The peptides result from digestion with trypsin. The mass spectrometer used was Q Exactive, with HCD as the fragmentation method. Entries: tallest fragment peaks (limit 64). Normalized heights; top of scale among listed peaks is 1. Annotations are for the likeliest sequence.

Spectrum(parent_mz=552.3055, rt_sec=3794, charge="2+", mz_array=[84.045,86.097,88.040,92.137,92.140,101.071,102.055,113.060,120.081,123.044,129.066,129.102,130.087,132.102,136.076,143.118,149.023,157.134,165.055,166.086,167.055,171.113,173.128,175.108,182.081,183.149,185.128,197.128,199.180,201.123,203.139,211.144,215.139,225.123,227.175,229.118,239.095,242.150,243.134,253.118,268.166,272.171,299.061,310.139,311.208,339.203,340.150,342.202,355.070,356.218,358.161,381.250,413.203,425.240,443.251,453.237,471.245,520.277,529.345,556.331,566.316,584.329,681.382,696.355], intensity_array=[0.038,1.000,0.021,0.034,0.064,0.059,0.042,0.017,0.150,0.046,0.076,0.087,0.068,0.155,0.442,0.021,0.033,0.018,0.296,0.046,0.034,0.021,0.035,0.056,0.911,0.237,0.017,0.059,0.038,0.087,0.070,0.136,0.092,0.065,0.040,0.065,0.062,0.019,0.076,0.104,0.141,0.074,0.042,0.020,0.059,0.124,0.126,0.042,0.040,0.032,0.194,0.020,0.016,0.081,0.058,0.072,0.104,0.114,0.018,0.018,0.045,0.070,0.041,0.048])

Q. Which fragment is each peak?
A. [(182.081, "y1 +Y"), (253.118, "y2 +A"), (310.139, "y3 +G"), (520.277, "y5 +PI"), (243.134, "b2 +EL"), (358.161, "b3 +D"), (471.245, "b4 +I"), (584.329, "b5 +L"), (681.382, "b6 +P"), (225.123, "b2-H2O"), (340.150, "b3-H2O"), (453.237, "b4-H2O"), (566.316, "b5-H2O"), (102.055, "a1"), (215.139, "a2"), (443.251, "a4"), (556.331, "a5"), (101.071, "GA-CO internal"), (129.066, "GA internal"), (143.118, "IG-CO internal"), (171.113, "IG internal"), (183.149, "LP-CO internal"), (199.180, "IL-CO internal"), (201.123, "LD-CO internal"), (211.144, "LP internal"), (227.175, "IL internal"), (229.118, "LD internal"), (242.150, "IGA internal"), (268.166, "PIG internal"), (339.203, "PIGA internal"), (342.202, "LDI internal"), (381.250, "LPIG internal"), (84.045, "immonium E-H2O"), (86.097, "immonium L/I"), (88.040, "immonium D"), (136.076, "immonium Y")]

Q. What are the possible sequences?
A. ELDILPIGAY (0.99)

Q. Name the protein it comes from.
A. Carbon monoxide dehydrogenase (Cthe_2801, A3DJ71, Acetivibrio thermocellus), residues 220 to 229 (not unique: other genes encoding it, 1).

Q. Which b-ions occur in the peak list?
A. b2, b3, b4, b5 and b6.

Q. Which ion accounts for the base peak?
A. Peak m/z 86.097 -> immonium L/I: the immonium ion of leucine or isoleucine.

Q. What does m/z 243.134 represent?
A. The m/z 243.134 peak is b2, meaning the first 2 residues (EL), charge 1+.